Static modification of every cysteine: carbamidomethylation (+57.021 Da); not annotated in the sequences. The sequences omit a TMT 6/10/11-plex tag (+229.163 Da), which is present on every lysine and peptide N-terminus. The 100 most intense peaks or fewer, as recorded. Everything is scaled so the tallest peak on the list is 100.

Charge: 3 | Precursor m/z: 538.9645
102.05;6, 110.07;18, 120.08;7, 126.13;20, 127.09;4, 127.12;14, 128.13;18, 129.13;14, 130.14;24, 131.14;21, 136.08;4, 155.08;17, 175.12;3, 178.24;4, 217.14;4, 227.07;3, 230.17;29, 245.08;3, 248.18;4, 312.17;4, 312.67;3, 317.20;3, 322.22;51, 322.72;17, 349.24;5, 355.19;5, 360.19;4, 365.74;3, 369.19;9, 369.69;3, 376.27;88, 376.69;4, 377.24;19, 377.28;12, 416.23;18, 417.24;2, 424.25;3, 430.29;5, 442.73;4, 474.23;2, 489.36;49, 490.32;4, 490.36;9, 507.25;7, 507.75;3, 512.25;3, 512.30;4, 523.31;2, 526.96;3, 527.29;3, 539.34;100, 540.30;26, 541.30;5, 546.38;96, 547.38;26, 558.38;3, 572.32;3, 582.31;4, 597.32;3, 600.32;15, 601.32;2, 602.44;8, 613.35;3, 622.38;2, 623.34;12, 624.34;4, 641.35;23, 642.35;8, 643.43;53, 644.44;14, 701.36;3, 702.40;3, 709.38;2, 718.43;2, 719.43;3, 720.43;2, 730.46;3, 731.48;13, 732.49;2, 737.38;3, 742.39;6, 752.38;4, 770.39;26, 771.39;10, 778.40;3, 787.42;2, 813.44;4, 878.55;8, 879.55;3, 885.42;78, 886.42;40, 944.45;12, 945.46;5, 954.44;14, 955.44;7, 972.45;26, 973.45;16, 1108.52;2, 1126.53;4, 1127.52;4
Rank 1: FYTEDSPGLK (prob. 99%)
Elemental formula: C69[13C]8H117N13[15N]2O22
Mass error: +0.6 ppm
Cleavages seen: 8 of 9
From protein: Protein transport protein Sec61 subunit beta (SEC61B, A0ABI7X578)
Neutral mass: 1613.872 Da
Labelled peaks:
| m/z | ion |
|---|---|
| 546.38 | y3 |
| 376.27 | y1 |
| 885.42 | b5 |
| 643.43 | y4 |
| 322.22 | y4(2+) |
| 489.36 | y2 |
| 886.42 | b5 iso1 |
| 230.17 | intact tag |
| 972.45 | b6 |
| 770.39 | b4 |
| 547.38 | y3 iso1 |
| 130.14 | reporter |
| 641.35 | b3 |
| 131.14 | reporter |
| 126.13 | reporter |
| 377.24 | b1 |
| 128.13 | reporter |
| 322.72 | y4(2+) iso1 |
| 155.08 | int PG |
| 973.45 | b6 iso1 |
| 129.13 | reporter |
| 954.44 | b6-H2O |
| 127.12 | reporter |
| 644.44 | y4 iso1 |
| 377.28 | y1 iso1 |
| 623.34 | b3-H2O |
| 944.45 | a6 |
| 771.39 | b4 iso1 |
| 490.36 | y2 iso1 |
| 642.35 | b3 iso1 |
| 120.08 | imm F |
| 955.44 | b6-H2O iso1 |
| 742.39 | a4 |
| 102.05 | imm E |
| 945.46 | a6 iso1 |
| 355.19 | int SPGL |
| 349.24 | a1 |
| 136.08 | imm Y |
| 624.34 | b3-H2O iso1 |
| 512.30 | a2 |
| 127.09 | int PG-CO |
| 1126.53 | b8 |
| 752.38 | b4-H2O |
| 1127.52 | b8 iso1 |
| 730.46 | y5 |
| 227.07 | int ED-H2O |
| 365.74 | y5(2+) |
| 613.35 | a3 |
| 245.08 | int ED |
| 1108.52 | b8-H2O |
Probably co-isolated: ADPSHFELLK, 3+, precursor 538.98. Ions: b2 416.23, b4 600.32, y3 602.44, y4 731.48, b5 737.38, y5 878.55

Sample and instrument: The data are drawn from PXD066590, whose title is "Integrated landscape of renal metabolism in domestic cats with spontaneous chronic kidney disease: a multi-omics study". Organism(s): Felis catus. Experimental condition: material: kidney cortex. Protease: trypsin. Spectrometer: Orbitrap Fusion Lumos.